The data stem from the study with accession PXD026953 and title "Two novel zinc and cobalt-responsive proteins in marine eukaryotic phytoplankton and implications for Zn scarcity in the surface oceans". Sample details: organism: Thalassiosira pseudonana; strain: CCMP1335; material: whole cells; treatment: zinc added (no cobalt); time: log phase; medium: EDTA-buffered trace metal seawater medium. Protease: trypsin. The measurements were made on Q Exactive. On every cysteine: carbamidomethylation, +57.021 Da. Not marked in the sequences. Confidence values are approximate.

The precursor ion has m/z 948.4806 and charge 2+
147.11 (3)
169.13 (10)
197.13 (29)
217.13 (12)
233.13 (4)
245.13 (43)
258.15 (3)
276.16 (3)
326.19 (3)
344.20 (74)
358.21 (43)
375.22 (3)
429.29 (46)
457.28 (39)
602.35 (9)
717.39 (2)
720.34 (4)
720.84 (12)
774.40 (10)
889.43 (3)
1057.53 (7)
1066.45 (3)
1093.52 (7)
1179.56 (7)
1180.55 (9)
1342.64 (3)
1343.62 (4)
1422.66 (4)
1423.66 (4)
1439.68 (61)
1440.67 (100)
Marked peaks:
ion	m/z
y_1	147.11
a_2	169.13
b_2	197.13
int. PF-28	217.13
int. PF	245.13
y_2-18	258.15
y_2	276.16
b_3-18	326.19
b_3	344.20
int. PFI	358.21
y_3	375.22
a_4	429.29
b_4	457.28
y_5	602.35
b_6	717.39
y_13^2+	720.34
y_7	774.40
y_11	1179.56
y_11 iso1	1180.55
y_12	1342.64
y_13-17	1422.66
y_13-17 iso1	1423.66
y_13	1439.68
y_13 iso1	1440.67
Candidate: VPFIPYSGFNGDNLVEK
Certainty: near certain, 99%
Formula: C89H130N20O26
Calculated mass: 1894.9465 Da
Error: +0.1 ppm
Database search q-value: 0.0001
Order taken from the database: V1-P2, S7-N10, G11-D12, N13-L14